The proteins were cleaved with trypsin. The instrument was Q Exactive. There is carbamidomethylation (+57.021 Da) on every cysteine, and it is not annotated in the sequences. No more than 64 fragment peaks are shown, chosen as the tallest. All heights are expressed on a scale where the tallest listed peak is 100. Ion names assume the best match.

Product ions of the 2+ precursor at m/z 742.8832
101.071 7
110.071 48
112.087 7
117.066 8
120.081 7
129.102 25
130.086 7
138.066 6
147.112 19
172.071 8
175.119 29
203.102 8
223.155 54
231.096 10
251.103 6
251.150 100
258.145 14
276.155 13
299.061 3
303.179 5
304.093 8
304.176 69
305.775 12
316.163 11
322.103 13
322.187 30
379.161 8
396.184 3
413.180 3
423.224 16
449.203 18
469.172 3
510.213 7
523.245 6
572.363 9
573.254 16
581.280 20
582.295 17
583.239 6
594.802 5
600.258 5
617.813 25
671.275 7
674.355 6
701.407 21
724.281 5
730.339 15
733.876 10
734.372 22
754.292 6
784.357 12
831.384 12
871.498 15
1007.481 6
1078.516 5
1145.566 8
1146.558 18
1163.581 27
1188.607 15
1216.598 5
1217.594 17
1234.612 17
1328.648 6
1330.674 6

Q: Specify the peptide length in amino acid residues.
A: The peptide has 12 residues.

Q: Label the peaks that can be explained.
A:
101.071: imm(Q)
110.071: imm(H)
112.087: imm(R-NH3)
175.119: y1
223.155: a2
251.103: int YS
251.150: b2
303.179: y2
304.176: b3-H2O
322.187: b3
572.363: y4
582.295: b5
617.813: y10(2+)
674.355: y11(2+)
701.407: y5
733.876: precursor-H2O(2+)
734.372: precursor-NH3(2+)
784.357: b7
1145.566: y9-H2O
1146.558: y9-NH3
1163.581: y9
1216.598: y10-H2O
1217.594: y10-NH3
1234.612: y10
1330.674: y11-NH3

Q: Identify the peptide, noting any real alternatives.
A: HLAPYSDELRQR
Assignment confidence: 99%
Could also be: -

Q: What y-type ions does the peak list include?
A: y1, y2, y4, y5, y9, y10 and y11.